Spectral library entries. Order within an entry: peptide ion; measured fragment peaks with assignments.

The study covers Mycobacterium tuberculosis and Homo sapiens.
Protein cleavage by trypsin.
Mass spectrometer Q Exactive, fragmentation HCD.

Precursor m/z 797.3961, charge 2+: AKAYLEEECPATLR
101.071 -> 0.14
125.822 -> 0.15
125.848 -> 0.14
129.102 -> 1.00
136.075 -> 0.41 (immonium Y)
147.995 -> 0.10
159.090 -> 0.15
164.242 -> 0.09
175.118 -> 0.20 (y1)
187.069 -> 0.12
187.143 -> 0.20
200.138 -> 0.57 (b2)
201.120 -> 0.12
228.134 -> 0.16
235.107 -> 0.11
242.145 -> 0.13
255.147 -> 0.12
271.177 -> 0.15 (b3)
272.173 -> 0.12
430.229 -> 0.13
434.236 -> 0.12 (b4)
503.252 -> 0.11
503.332 -> 0.26
632.316 -> 0.15
660.339 -> 0.13 (y6)
786.404 -> 0.16
789.387 -> 0.21 (y7)
855.421 -> 0.40
891.133 -> 0.13
914.453 -> 0.15
918.426 -> 0.15 (y8)
954.454 -> 0.13
1047.466 -> 0.45 (y9)
1160.526 -> 0.32
1178.554 -> 0.14
1214.639 -> 0.12
1323.599 -> 0.22 (y11)
1324.622 -> 0.13
1394.631 -> 0.17 (y12)
Match confidence: almost certain